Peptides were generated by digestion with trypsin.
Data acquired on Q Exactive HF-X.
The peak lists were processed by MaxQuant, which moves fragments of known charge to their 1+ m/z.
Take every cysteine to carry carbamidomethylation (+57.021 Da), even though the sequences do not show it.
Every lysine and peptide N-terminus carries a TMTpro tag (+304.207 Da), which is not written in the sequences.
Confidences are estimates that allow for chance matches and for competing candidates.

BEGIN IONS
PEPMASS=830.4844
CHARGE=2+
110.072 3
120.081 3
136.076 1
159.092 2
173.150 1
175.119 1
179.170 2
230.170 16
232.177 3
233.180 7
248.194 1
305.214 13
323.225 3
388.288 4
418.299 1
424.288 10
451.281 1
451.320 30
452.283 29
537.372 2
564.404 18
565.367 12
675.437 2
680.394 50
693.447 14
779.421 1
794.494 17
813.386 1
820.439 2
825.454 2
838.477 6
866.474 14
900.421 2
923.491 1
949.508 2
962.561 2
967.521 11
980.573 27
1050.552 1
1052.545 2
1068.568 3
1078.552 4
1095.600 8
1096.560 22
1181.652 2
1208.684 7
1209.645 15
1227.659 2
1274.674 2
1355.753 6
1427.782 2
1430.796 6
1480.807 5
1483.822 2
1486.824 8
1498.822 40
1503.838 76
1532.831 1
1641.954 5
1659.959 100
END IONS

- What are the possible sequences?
  FLDWTELK
How sure: 0.99

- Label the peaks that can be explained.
  * 120.081 = imm F
* 159.092 = imm W
* 305.214 = whole tag
* 424.288 = a(1)
* 451.320 = y(1)
* 452.283 = b(1)
* 537.372 = a(2)
* 564.404 = y(2)
* 565.367 = b(2)
* 675.437 = y(3)-H2O
* 680.394 = b(3)
* 693.447 = y(3)
* 794.494 = y(4)
* 838.477 = a(4)
* 866.474 = b(4)
* 949.508 = b(5)-H2O
* 962.561 = y(5)-H2O
* 967.521 = b(5)
* 980.573 = y(5)
* 1068.568 = a(6)
* 1078.552 = b(6)-H2O
* 1095.600 = y(6)
* 1096.560 = b(6)
* 1181.652 = a(7)
* 1208.684 = y(7)
* 1209.645 = b(7)
* 1659.959 = parent

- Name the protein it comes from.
  Supervillin isoform X1 (SVIL, A0A9F5IXR4), residues 1794 to 1801.

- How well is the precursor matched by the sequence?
  Since the calculated m/z is 830.4837, the error works out to +0.8 ppm.

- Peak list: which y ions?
  y1, y2, y3, y4, y5, y6 and y7.

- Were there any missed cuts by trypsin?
  Zero missed sites.